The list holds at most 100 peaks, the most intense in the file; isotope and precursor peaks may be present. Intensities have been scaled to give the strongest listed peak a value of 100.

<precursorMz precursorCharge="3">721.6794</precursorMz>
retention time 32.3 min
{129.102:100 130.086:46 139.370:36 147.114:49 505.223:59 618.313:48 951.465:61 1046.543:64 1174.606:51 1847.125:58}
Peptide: M(ox)NNENEQLKSDLLINDEK (confidence 90%)
PTMs: oxidation on M1 | Calculated mass: 2162.0161 Da | Intensity explained: 64% | Taxon: Clostridioides difficile | Observed mass: 2162.016 Da | Order not fixed by the main ion series: M1-K9, S10-L13, N15-E17
Interpreted peaks: y1 at 147.114 | y4 at 505.223 | y5 at 618.313 | y9 at 1046.543 | y1-H2O at 129.102 | y1-NH3 at 130.086

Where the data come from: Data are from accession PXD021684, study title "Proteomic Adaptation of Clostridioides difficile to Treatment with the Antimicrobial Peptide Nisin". This sample is of Clostridioides difficile 630 origin. The sample: strain: 630Δerm; genotype: wild type; material: cells; medium: brain heart infusion; treatment: none (control, before nisin); time: 0 min; extract: membrane fraction; method: Q Exactive, top10 DDA. Cleaved with trypsin. Acquired with HCD fragmentation.